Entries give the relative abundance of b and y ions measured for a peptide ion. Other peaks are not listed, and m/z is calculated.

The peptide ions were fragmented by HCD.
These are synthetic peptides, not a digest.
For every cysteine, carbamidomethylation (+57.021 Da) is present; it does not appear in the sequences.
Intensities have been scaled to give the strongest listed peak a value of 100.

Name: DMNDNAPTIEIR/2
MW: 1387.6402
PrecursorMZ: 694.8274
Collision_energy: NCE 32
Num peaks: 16
175.119 10 y1
247.075 10 b2
288.203 14 y2
361.118 5 b3
364.719 4 y6²⁺
417.246 16 y3
476.145 5 b4
530.330 4 y4
590.188 2 b5
631.377 6 y5
661.225 9 b6
728.430 100 y6
799.467 23 y7
913.510 17 y8
1028.537 12 y9
1142.580 9 y10

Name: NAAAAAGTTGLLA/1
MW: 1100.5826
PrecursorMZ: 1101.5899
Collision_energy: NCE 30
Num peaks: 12
186.087 30 b2
203.139 16 y2
257.124 78 b3
328.162 100 b4
399.199 100 b5
470.236 78 b6
527.257 53 b7
628.305 65 b8
729.353 24 b9
786.374 53 b10
899.458 73 b11
1012.542 28 b12

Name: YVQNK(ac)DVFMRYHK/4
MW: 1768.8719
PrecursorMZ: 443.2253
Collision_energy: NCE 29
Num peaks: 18
147.113 70 y1
263.139 45 b2
284.172 5 y2
338.177 15 b5²⁺
367.692 17 y5²⁺
391.198 37 b3
441.226 89 y6²⁺
490.760 77 y7²⁺
496.243 4 b11³⁺
505.241 25 b4
548.274 100 y8²⁺
603.336 13 y4
633.327 15 y9²⁺
690.348 6 y10²⁺
734.377 25 y5
790.373 5 b6
812.390 7 b12²⁺
881.445 34 y6

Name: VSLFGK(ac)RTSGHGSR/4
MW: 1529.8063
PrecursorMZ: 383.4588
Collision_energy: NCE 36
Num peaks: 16
175.119 17 y1
187.108 6 b2
228.619 7 y4²⁺
262.151 4 y2
319.172 23 y3
362.192 3 y10³⁺
411.215 8 y11³⁺
429.220 6 y8²⁺
456.231 8 y4
513.253 10 y5
514.273 9 y9²⁺
542.784 79 y10²⁺
600.285 14 y6
616.318 100 y11²⁺
672.860 3 y12²⁺
701.333 22 y7

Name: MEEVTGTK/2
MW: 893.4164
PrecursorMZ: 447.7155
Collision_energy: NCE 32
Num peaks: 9
147.113 20 y1
248.160 11 y2
261.090 28 b2
305.182 31 y3
390.133 9 b3
406.230 55 y4
505.298 38 y5
634.341 99 y6
763.383 100 y7

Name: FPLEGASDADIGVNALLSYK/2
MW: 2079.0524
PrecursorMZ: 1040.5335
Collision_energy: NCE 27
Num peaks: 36
147.113 18 y1
245.128 71 b2
310.176 36 y2
358.213 42 b3
397.208 100 y3
487.255 83 b4
510.292 51 y4
544.277 19 b5
615.314 40 b6
623.376 22 y5
694.413 13 y6
702.346 14 b7
808.456 49 y7
817.373 45 b8
888.410 14 b9
907.525 12 y8
918.473 7 y18²⁺
964.546 99 y9
966.999 86 y19²⁺
1003.437 53 b10
1077.630 62 y10
1116.521 40 b11
1173.542 14 b12
1192.657 41 y11
1263.694 60 y12
1272.611 17 b13
1378.721 42 y13
1386.654 5 b14
1457.691 14 b15
1465.753 78 y14
1536.790 23 y15
1570.775 7 b16
1593.812 84 y16
1683.859 9 b17
1722.854 36 y17
1835.938 22 y18